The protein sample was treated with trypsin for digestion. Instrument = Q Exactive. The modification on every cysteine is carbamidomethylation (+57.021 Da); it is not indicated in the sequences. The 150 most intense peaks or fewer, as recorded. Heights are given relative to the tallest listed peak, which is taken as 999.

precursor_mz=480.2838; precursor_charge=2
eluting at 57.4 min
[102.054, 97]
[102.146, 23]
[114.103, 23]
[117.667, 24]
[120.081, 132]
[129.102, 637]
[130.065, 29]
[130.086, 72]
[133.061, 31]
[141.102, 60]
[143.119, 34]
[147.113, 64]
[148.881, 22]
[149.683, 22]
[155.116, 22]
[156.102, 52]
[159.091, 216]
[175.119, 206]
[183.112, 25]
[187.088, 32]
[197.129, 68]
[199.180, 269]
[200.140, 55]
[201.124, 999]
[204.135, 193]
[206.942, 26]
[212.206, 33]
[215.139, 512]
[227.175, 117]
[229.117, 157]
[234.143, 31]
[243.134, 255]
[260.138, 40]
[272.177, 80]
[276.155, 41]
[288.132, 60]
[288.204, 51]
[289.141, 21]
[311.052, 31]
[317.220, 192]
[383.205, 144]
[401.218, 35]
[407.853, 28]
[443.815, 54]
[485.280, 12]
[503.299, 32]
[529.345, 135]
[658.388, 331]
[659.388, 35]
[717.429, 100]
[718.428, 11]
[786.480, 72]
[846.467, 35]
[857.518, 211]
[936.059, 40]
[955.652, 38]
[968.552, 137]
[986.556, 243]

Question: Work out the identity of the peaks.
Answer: {"147.113": "y1", "204.135": "y2", "317.220": "y3", "503.299": "y4", "717.429": "y6", "846.467": "y7", "243.134": "b2", "129.102": "y1-H2O", "130.086": "y1-NH3", "215.139": "a2", "383.205": "int(LTW-H2O)", "401.218": "int(LTW)", "102.054": "immonium E", "159.091": "immonium W", "718.428": "y6 iso1"}

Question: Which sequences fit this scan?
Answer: LELTWIGK
Confidence: 0.99
Competing matches: none
Probable co-eluting peptide: DILLEAKEQLIR (3+), giving y1 175.119, b2 229.117, y2 288.204, y4 529.345, y5 658.388, y6 786.480, y7 857.518, y8 986.556